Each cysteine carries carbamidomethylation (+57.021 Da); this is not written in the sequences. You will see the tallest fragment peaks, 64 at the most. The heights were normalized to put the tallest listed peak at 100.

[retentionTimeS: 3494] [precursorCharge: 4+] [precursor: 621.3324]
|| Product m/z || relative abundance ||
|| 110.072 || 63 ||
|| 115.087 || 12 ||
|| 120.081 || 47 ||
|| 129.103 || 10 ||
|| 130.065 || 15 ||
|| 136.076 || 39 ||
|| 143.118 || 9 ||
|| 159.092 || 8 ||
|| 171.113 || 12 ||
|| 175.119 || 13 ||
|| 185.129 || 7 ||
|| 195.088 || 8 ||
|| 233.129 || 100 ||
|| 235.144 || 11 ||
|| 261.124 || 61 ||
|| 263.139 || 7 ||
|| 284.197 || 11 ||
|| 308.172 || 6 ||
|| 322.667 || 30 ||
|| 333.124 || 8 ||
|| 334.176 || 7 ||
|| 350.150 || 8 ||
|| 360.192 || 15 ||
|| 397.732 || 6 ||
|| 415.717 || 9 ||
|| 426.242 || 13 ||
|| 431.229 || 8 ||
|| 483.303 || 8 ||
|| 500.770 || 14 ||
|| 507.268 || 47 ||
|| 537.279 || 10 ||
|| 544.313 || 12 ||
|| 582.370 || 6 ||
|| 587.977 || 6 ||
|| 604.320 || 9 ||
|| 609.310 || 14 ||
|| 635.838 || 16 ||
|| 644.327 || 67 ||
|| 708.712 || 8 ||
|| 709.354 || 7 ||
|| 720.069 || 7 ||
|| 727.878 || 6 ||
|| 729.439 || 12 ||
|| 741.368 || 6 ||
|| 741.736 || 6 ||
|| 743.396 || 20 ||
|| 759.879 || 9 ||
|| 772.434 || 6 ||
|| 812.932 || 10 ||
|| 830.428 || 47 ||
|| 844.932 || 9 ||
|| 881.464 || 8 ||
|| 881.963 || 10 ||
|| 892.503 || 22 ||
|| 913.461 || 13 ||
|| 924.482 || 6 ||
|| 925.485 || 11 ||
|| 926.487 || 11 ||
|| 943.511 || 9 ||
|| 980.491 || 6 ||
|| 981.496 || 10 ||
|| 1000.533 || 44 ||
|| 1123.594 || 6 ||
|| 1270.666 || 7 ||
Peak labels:
  175.119 y1 +R
  507.268 y4 +GQF
  644.327 y5 +H
  322.667 y5 2+
  743.396 y6 +V
  830.428 y7 +S
  415.717 y7 2+
  943.511 y8 +L
  1000.533 y9 +G
  500.770 y9 2+
  1270.666 y13
  635.838 y13 2+
  709.354 y14 2+ +M(+15.99)
  759.879 y15 2+ +T
  844.932 y17 2+ +GI
  913.461 y18 2+ +H
  609.310 y18 3+
  261.124 b2 +PY
  360.192 b3 +V
  431.229 b4 +A
  544.313 b5 +L
  397.732 b7 2+ +IH
  426.242 b8 2+ +G
  926.487 y8-NH3
  727.878 y15-CH4SO 2+
  812.932 y17-CH4SO 2+
  881.464 y18-CH4SO 2+
  233.129 a2
  143.118 internal VA-CO
  171.113 internal VA
  185.129 internal AL
  195.088 internal HG
  235.144 internal YV-CO
  263.139 internal YV
  284.197 internal VAL
  308.172 internal IHG
  334.176 internal YVA
  110.072 Imm-H
  120.081 Imm-F
  136.076 Imm-Y
  881.963 y18-CH4SO 2+ isotope
Assignment: PYVALIHGITM(+15.99)GGGVGLSVHGQFR
Estimated confidence: confident, 99%
Mods: oxidation on M11; Elemental formula: C112H176N32O30S; Organism: Homo sapiens; Observed mass: 2481.300 Da

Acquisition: The material is from Homo sapiens. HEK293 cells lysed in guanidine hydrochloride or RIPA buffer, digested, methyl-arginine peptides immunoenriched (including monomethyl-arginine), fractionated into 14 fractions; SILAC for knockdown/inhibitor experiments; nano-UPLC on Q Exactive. Recorded for this sample: strain: HEK293; material: cells; method: SILAC labelling; fraction: 14. Protease used: trypsin. Spectra were acquired by HCD fragmentation.